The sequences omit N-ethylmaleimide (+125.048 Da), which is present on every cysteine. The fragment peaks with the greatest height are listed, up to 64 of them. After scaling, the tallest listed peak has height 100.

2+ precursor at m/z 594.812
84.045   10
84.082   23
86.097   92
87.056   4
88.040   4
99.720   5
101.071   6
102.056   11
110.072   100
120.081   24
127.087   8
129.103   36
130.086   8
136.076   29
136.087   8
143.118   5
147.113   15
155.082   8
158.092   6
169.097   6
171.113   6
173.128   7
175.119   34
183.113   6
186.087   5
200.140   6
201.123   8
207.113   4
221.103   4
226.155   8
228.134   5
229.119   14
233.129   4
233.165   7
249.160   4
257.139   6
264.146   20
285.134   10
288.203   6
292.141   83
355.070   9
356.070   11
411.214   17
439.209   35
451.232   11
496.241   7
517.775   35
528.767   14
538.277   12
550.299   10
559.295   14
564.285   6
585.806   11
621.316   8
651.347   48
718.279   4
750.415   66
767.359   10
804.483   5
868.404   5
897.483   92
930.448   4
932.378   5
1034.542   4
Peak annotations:
| m/z | ion |
|---|---|
| 84.045 | immonium E-18 |
| 102.056 | immonium E |
| 110.072 | immonium H |
| 120.081 | immonium F |
| 127.087 | a2 |
| 155.082 | b2 |
| 158.092 | y1-17 |
| 173.128 | int VT-28 |
| 175.119 | y1 |
| 183.113 | int VT-18 |
| 201.123 | int VT |
| 257.139 | int HF-28 |
| 264.146 | a3 |
| 285.134 | int HF |
| 292.141 | b3 |
| 411.214 | a4 |
| 439.209 | b4 |
| 451.232 | y3 |
| 517.775 | y8^2 |
| 538.277 | b5 |
| 550.299 | y4 |
| 585.806 | precursor-18^2 |
| 621.316 | b6-18 |
| 651.347 | y5 |
| 750.415 | y6 |
| 897.483 | y7 |
| 1034.542 | y8 |
Candidate: (+26.02)-AGHFVTVFER, fair
Observed mass: 1187.609 Da

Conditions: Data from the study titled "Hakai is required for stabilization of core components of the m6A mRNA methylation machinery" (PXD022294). Organism: Drosophila melanogaster. Experimental condition: strain: S2R+; material: cells; genotype: control knockdown (lacZ dsRNA). The peptides come from proteins digested with trypsin. The peptide ions were fragmented by HCD; the mass spectrometer was Q Exactive Plus.